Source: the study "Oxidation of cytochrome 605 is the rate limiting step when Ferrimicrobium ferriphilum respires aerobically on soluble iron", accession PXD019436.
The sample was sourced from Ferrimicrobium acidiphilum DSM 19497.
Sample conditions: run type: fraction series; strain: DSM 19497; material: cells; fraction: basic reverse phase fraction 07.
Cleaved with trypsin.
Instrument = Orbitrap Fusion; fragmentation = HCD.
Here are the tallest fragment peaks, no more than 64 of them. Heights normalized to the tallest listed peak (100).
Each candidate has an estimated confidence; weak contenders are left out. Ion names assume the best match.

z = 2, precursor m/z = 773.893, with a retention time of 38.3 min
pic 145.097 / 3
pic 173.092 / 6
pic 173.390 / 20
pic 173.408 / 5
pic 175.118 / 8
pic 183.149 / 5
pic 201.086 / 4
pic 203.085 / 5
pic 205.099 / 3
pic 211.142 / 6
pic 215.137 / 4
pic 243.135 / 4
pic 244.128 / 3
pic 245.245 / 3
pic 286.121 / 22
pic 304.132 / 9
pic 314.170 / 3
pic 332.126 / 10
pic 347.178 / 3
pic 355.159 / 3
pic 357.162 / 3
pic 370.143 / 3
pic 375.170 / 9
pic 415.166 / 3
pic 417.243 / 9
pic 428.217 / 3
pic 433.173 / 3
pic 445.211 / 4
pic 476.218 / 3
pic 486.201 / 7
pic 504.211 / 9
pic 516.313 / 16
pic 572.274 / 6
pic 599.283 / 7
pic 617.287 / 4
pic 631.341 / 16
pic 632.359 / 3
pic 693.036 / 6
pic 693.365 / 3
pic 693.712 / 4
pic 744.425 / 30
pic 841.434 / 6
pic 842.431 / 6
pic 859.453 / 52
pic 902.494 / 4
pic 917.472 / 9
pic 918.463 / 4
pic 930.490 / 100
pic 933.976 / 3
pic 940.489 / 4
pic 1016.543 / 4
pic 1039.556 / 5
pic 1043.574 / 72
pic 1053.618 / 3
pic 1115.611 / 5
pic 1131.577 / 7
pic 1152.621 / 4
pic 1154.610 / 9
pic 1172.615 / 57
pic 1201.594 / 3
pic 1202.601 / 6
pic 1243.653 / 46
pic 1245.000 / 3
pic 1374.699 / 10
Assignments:
- a2, 145.097
- b2, 173.092
- y1, 175.118
- int(AE), 201.086
- int(MA), 203.085
- int(EL-CO), 215.137
- int(EL), 243.135
- b3-H2O, 286.121
- b3, 304.132
- int(AEL), 314.170
- int(MAE), 332.126
- a4, 347.178
- b4-H2O, 357.162
- b4, 375.170
- y3, 417.243
- int(TMAE), 433.173
- int(MAEL), 445.211
- a5, 476.218
- b5-H2O, 486.201
- b5, 504.211
- y4, 516.313
- b6-H2O, 599.283
- y5, 631.341
- y6, 744.425
- y7-H2O, 841.434
- y7-NH3, 842.431
- y7, 859.453
- y8, 930.490
- y9, 1043.574
- y10-H2O, 1154.610
- y10, 1172.615
- y11, 1243.653
- y12, 1374.699
Proposed sequence: ATMAELADLDVIER, 0.99
Mods: none
Monoisotopic mass: 1545.7709 Da
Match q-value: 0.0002
Protein: Homoserine dehydrogenase (hom, A0A0D8FWB7)
Residues: 404-417
Protein's organism: Ferrimicrobium acidiphilum
Measured neutral mass: 1545.771 Da
Order not shown by the fragments: A1-T2, I12-E13